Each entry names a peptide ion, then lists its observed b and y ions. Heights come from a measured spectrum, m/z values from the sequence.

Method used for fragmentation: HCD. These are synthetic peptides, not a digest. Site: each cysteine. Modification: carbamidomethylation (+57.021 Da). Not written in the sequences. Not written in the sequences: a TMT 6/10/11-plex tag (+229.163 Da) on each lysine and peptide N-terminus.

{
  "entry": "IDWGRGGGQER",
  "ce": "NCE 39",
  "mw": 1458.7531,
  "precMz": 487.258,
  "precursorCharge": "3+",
  "mz": [175.119, 304.162, 343.254, 380.196, 408.707, 429.245, 432.220, 458.281, 489.242, 501.747, 514.777, 546.263, 559.260, 578.807, 603.284, 643.328, 644.361, 701.382],
  "intensity": [300, 30, 80, 20, 30, 50, 10, 670, 40, 1000, 90, 80, 50, 100, 290, 100, 60, 60],
  "ion": ["y1", "y2", "b1", "y7++", "y8++", "b5++", "y3", "b2", "y4", "y9++", "b8++", "y5", "y10++", "b9++", "y6", "b10++", "b3", "b4"]
}

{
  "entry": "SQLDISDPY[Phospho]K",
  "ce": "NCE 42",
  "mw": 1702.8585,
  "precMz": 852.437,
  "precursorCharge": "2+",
  "mz": [317.202, 376.276, 445.261, 558.345, 619.305, 673.372, 716.358, 786.456, 831.385, 873.488, 918.417, 988.515, 1031.501, 1146.528],
  "intensity": [460, 520, 560, 170, 80, 1000, 920, 120, 30, 70, 40, 310, 20, 10],
  "ion": ["b1", "y1", "b2", "b3", "y2", "b4", "y3", "b5", "y4", "b6", "y5", "b7", "y6", "y7"]
}

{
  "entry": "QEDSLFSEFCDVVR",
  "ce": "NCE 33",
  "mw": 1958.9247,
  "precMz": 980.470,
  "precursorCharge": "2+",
  "mz": [175.119, 274.187, 358.229, 373.256, 487.271, 488.283, 602.298, 648.313, 689.330, 795.382, 802.414, 924.424, 949.483, 1011.456, 1036.515, 1158.525, 1165.557, 1271.609, 1312.626, 1358.641, 1473.668, 1587.683, 1602.710, 1686.752, 1785.820],
  "intensity": [490, 80, 460, 750, 270, 100, 1000, 40, 210, 230, 280, 70, 350, 180, 90, 150, 190, 60, 60, 350, 100, 120, 80, 30, 30],
  "ion": ["y1", "y2", "b1", "y3", "b2", "y4", "b3", "y5", "b4", "y6", "b5", "y7", "b6", "y8", "b7", "y9", "b8", "y10", "b9", "y11", "y12", "b11", "y13", "b12", "b13"]
}

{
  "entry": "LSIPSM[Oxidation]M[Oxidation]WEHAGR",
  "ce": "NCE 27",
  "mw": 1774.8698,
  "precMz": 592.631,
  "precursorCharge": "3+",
  "mz": [175.119, 220.622, 232.140, 303.178, 343.254, 378.183, 430.286, 440.236, 451.701, 525.218, 543.370, 569.279, 617.261, 727.455, 755.358, 874.491, 902.394],
  "intensity": [250, 188, 188, 312, 62, 188, 188, 562, 188, 62, 1000, 500, 375, 250, 312, 125, 125],
  "ion": ["y1", "y4++", "y2", "y3", "b1", "y6++", "b2", "y4", "y7++", "y8++", "b3", "y5", "y10++", "b5", "y6", "b6", "y7"]
}

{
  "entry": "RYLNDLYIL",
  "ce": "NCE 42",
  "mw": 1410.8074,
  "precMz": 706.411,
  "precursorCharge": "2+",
  "mz": [132.102, 245.186, 386.271, 388.734, 446.248, 502.790, 584.322, 776.462, 891.489, 1004.573, 1167.636],
  "intensity": [10, 20, 20, 40, 1000, 90, 20, 10, 170, 40, 10],
  "ion": ["y1", "y2", "b1", "b4++", "b5++", "b6++", "b7++", "b4", "b5", "b6", "b7"]
}

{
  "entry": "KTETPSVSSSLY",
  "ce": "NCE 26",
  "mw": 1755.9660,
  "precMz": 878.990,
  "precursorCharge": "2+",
  "mz": [182.081, 295.165, 382.197, 551.829, 556.261, 601.363, 644.879, 688.395, 731.911, 788.453, 817.518, 839.415, 918.566, 940.462, 1102.651, 1201.719, 1288.751, 1375.783, 1462.815],
  "intensity": [20, 50, 10, 100, 20, 290, 280, 320, 1000, 770, 80, 90, 160, 20, 40, 90, 50, 30, 50],
  "ion": ["y1", "y2", "y3", "b6++", "y5", "b7++", "b8++", "b9++", "b10++", "b11++", "b3", "y8", "b4", "y9", "b6", "b7", "b8", "b9", "b10"]
}